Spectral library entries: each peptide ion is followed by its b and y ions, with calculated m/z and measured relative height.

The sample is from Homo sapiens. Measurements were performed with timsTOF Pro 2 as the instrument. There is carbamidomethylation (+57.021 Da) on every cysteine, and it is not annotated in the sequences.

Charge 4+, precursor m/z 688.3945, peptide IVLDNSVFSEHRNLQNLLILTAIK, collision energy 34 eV
[658.450, 999] [y6]  [545.366, 908] [y5]  [933.977, 779] [b16^2+]  [771.534, 665] [y7]  [1047.061, 566] [b18^2+]
[1005.578, 524] [y17^2+]  [990.518, 482] [b17^2+]  [932.044, 452] [y16^2+]  [824.007, 429] [y14^2+]  [432.282, 403] [y4]
[326.244, 388] [b3]  [876.955, 388] [b15^2+]  [1353.846, 372] [y12]  [1213.164, 369] [y21^2+]  [1155.650, 346] [y20^2+]
[331.234, 300] [y3]  [888.528, 296] [y15^2+]  [755.477, 292] [y13^2+]  [884.618, 277] [y8]  [1269.706, 277] [y22^2+]
[555.314, 266] [b5]  [888.483, 239] [b8]  [1126.719, 235] [y10]  [441.271, 220] [b4]  [998.661, 190] [y9]
[1098.629, 171] [y19^2+]  [756.384, 160] [b13^2+]  [1055.113, 148] [y18^2+]  [1239.803, 38] [y11]

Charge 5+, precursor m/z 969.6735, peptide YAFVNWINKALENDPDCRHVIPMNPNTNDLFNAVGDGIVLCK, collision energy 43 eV
[516.281, 999] [y10^2+]  [480.763, 712] [y9^2+]  [960.518, 633] [y9]  [689.401, 569] [y6]  [519.296, 559] [y4]
[973.986, 495] [y18^2+]  [573.303, 480] [y11^2+]  [781.367, 480] [b6]  [925.459, 455] [y17^2+]  [861.450, 386] [y8]
[1031.555, 386] [y10]  [894.451, 361] [b7]  [595.287, 346] [b5]  [804.428, 326] [y7]  [1222.084, 326] [b20^2+]
[782.401, 297] [b13^2+]  [1292.667, 257] [y12]  [1520.778, 257] [y14]  [1145.598, 213] [y11]  [1278.626, 208] [b21^2+]
[420.228, 183] [y3]  [1320.710, 158] [b11]  [307.143, 129] [y2]  [1207.626, 119] [b10]  [1449.753, 64] [b12]

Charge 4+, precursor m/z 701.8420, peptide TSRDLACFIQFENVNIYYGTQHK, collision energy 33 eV
[670.327, 999] [b11^2+]  [870.921, 991] [y14^2+]  [562.280, 969] [y9^2+]  [733.363, 916] [y6]  [570.299, 863] [y5]
[644.336, 779] [b6]  [476.221, 772] [b8^2+]  [1064.519, 681] [b9]  [1192.578, 659] [b10]  [573.299, 643] [b5]
[896.426, 628] [y7]  [733.357, 583] [y12^2+]  [668.836, 575] [y11^2+]  [804.367, 575] [b7]  [951.435, 560] [b8]
[791.870, 545] [b13^2+]  [1123.553, 538] [y9]  [402.687, 416] [b7^2+]  [1009.510, 348] [y8]

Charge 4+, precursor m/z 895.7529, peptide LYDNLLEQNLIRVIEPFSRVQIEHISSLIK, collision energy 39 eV
[277.155, 999] [b2]  [392.182, 872] [b3]  [506.225, 799] [b4]  [877.502, 671] [y15^2+]  [998.565, 550] [y17^2+]
[942.023, 447] [y16^2+]  [619.309, 410] [b5]  [743.407, 375] [b12^2+]  [732.393, 347] [b6]  [849.483, 292] [b14^2+]
[792.941, 285] [b13^2+]  [660.429, 270] [y6]  [260.197, 226] [y2]  [373.281, 221] [y3]  [547.345, 219] [y5]
[399.248, 209] [y7^2+]  [1048.099, 200] [y18^2+]  [861.435, 197] [b7]  [914.004, 187] [b15^2+]  [1271.195, 173] [b21^2+]
[1157.631, 166] [b19^2+]  [755.441, 158] [y13^2+]  [1039.615, 153] [y9]  [926.531, 148] [y8]  [962.531, 136] [b16^2+]
[1329.705, 136] [b11]  [989.494, 129] [b8]  [711.925, 126] [y12^2+]  [460.313, 114] [y4]  [520.311, 110] [y9^2+]
[1216.621, 105] [b10]  [1167.673, 99] [y10]  [797.488, 80] [y7]  [1584.874, 54] [b13]  [1103.537, 46] [b9]
[1392.258, 41] [b23^2+]  [1079.581, 39] [b18^2+]  [828.975, 17] [y14^2+]

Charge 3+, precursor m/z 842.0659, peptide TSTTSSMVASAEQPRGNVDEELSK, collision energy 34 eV
[914.955, 999] [y17^2+]  [686.347, 617] [y12^2+]  [750.868, 581] [y13^2+]  [622.318, 571] [y11^2+]  [565.246, 530] [b6]
[865.421, 520] [y16^2+]  [866.392, 520] [b9]  [478.214, 500] [b5]  [829.903, 489] [y15^2+]  [1023.992, 474] [y19^2+]
[1168.555, 428] [y22^2+]  [1153.504, 347] [b12]  [1118.031, 321] [y21^2+]  [696.287, 311] [b7]  [1067.508, 306] [y20^2+]
[980.476, 280] [y18^2+]  [795.355, 260] [b8]

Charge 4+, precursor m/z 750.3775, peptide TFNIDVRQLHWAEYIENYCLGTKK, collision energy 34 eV
[492.253, 999] [y8^2+]  [887.439, 946] [b14^2+]  [887.927, 939] [y14^2+]  [435.231, 840] [y7^2+]  [943.981, 787] [b15^2+]
[546.361, 754] [y5]  [706.392, 748] [y6]  [1065.524, 609] [b17^2+]  [974.505, 576] [b8]  [433.277, 562] [y4]
[591.277, 509] [b5]  [363.166, 430] [b3]  [612.828, 423] [b10^2+]  [1112.541, 397] [y9]  [694.848, 384] [y11^2+]
[1283.613, 364] [b20^2+]  [869.455, 324] [y7]  [1008.502, 298] [b16^2+]  [759.369, 251] [y12^2+]  [805.907, 212] [b13^2+]
[1225.625, 146] [y10]  [983.498, 66] [y8]

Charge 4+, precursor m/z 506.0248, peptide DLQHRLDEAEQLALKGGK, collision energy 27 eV
[539.767, 999] [b9^2+]  [604.289, 937] [b10^2+]  [573.372, 927] [y6]  [668.318, 879] [b11^2+]  [382.214, 706] [b6^2+]
[389.251, 692] [y4]  [686.456, 648] [y7]  [504.249, 528] [b8^2+]  [878.448, 528] [b7]  [760.379, 471] [b13^2+]
[407.761, 461] [y8^2+]  [261.156, 456] [y3]  [1207.570, 370] [b10]  [650.337, 312] [b5]  [502.335, 298] [y5]
[896.987, 293] [y16^2+]  [724.860, 235] [b12^2+]  [439.728, 168] [b7^2+]  [1014.594, 168] [y10]

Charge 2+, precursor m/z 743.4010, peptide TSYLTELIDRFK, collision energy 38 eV
[1021.568, 999] [y8]  [791.477, 748] [y6]  [920.520, 639] [y7]  [450.282, 474] [y3]  [565.309, 423] [y4]
[678.393, 410] [y5]  [566.282, 387] [b5]  [465.234, 289] [b4]  [921.493, 278] [b8]  [1134.652, 251] [y9]
[352.150, 245] [b3]  [1036.520, 165] [b9]  [695.325, 164] [b6]  [1339.689, 138] [b11]  [1192.621, 124] [b10]
[808.409, 118] [b7]  [294.181, 94] [y2]  [1297.715, 87] [y10]